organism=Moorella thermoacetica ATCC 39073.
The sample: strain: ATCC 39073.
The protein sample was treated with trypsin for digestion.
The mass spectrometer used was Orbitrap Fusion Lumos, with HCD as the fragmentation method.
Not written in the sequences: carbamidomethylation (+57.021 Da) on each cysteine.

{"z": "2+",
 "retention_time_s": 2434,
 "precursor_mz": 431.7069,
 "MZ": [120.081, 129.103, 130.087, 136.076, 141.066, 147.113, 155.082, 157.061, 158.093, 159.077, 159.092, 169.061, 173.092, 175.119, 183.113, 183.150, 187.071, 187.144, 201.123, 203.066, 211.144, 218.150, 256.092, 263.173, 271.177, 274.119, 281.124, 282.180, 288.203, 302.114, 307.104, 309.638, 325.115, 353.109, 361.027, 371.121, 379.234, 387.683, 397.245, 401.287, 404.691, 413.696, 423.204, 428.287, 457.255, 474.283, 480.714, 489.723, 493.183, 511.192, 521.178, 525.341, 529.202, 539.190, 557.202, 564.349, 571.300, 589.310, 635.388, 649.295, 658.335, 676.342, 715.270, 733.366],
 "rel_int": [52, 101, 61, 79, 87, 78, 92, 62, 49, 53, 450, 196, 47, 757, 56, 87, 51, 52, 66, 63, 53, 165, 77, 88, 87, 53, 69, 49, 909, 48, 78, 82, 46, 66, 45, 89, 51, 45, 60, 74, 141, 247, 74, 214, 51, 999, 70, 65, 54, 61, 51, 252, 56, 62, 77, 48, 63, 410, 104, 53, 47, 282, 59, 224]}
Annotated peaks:
175.119 → y(1)
288.203 → y(2)
474.283 → y(3)
589.310 → y(4)
676.342 → y(5)
733.366 → y(6)
187.071 → b(2)
158.093 → y(1)-NH3
271.177 → y(2)-NH3
457.255 → y(3)-NH3
571.300 → y(4)-H2O
658.335 → y(5)-H2O
169.061 → b(2)-H2O
256.092 → b(3)-H2O
371.121 → b(4)-H2O
557.202 → b(5)-H2O
159.077 → a(2)
203.066 → internal SD
274.119 → internal DW-CO
302.114 → internal DW
159.092 → Imm-W
Peptide: EGSDWLR [99%]
Theoretical neutral mass: 861.3981 Da
Precursor mass error: +1.4 ppm
Intensity explained: 59%
Bonds covered: 6 of 6